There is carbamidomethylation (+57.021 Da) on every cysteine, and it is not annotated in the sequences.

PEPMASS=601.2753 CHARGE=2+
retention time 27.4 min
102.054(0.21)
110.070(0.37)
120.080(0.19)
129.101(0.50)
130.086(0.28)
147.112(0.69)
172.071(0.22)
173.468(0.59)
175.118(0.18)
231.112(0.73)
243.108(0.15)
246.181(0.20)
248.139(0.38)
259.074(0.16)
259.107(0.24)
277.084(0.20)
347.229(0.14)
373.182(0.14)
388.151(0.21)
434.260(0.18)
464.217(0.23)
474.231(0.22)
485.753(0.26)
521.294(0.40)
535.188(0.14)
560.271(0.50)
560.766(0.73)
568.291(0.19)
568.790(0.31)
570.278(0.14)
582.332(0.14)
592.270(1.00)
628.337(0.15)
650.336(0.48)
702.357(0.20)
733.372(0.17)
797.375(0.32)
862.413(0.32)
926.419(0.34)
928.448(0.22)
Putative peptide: QFEM[Oxidation]ESSTVK
Probability: 99%
Elemental formula: C50H80N12O20S; Calculated mass: 1200.5333 Da; Precursor error: +2.3 ppm; Intensity explained: 54%; Stretches of unproven order: Q1-F2
Assignments: 147.112 (y1), 246.181 (y2), 347.229 (y3), 434.260 (y4), 521.294 (y5), 650.336 (y6), 797.375 (y7), 926.419 (y8), 129.101 (y1-H2O), 130.086 (y1-NH3), 733.372 (y7-CH4SO), 862.413 (y8-CH4SO), 259.107 (b2-NH3), 388.151 (b3-NH3), 535.188 (b4-NH3), 248.139 (a2), 592.270 (parent-H2O++), 259.074 (internal EM[Oxidation]-H2O), 277.084 (internal EM[Oxidation]), 102.054 (E immonium), 120.080 (F immonium)

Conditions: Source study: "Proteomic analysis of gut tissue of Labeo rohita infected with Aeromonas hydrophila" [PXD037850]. The analysed material came from Labeo rohita. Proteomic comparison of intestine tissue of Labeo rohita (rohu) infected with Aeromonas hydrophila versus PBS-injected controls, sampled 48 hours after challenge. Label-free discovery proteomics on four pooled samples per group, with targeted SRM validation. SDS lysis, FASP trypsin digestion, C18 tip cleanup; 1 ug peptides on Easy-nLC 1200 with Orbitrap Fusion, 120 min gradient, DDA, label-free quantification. Sample conditions: material: intestine tissue; treatment: vehicle (PBS injection); time: 48 hours post infection. Protease used: trypsin. Spectra were recorded on Orbitrap Fusion using HCD fragmentation.